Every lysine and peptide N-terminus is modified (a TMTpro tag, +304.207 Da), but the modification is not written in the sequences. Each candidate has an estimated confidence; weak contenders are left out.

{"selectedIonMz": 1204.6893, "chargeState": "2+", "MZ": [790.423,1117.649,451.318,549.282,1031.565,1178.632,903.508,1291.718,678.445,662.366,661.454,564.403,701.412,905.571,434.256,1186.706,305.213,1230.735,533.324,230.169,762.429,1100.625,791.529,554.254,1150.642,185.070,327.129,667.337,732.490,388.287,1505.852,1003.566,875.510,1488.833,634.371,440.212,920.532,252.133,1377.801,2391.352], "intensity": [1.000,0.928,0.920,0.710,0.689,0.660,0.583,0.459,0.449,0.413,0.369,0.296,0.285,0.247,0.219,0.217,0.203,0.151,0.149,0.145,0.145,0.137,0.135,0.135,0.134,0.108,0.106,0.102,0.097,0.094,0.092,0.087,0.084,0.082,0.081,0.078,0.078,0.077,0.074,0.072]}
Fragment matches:
451.32  y1 +K
564.40  y2 +I
678.45  y3 +N
791.53  y4 +I
905.57  y5 +N
1117.65  y7 +PD
1230.74  y8 +L
1377.80  y9 +F
1505.85  y10 +Q
434.26  b1 +E
549.28  b2 +D
662.37  b3 +I
790.42  b4 +Q
903.51  b5 +I
1031.57  b6 +Q
1178.63  b7 +F
1291.72  b8 +L
1003.57  y6-NH3
1100.63  y7-NH3
1488.83  y10-NH3
634.37  a3
762.43  a4
875.51  a5
1150.64  a7
327.13  internal PDN
440.21  internal LPDN
554.25  internal PDNIN
667.34  internal PDNINI
305.21  cleaved tag
Ranking: {"EDIQIQFLPDNINIK": "99%"}
Mods: only the fixed ones
Monoisotopic mass: 2407.3608 Da
Mass error: +1.3 ppm
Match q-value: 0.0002
From protein: NudC domain-containing protein 1 (Nudcd1, Q6PIP5)
Neutral mass: 2407.364 Da

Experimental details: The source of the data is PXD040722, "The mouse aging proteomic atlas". The sample analysed here came from Mus musculus. Protease used: trypsin. Tandem mass spectra were obtained on Orbitrap Fusion Lumos.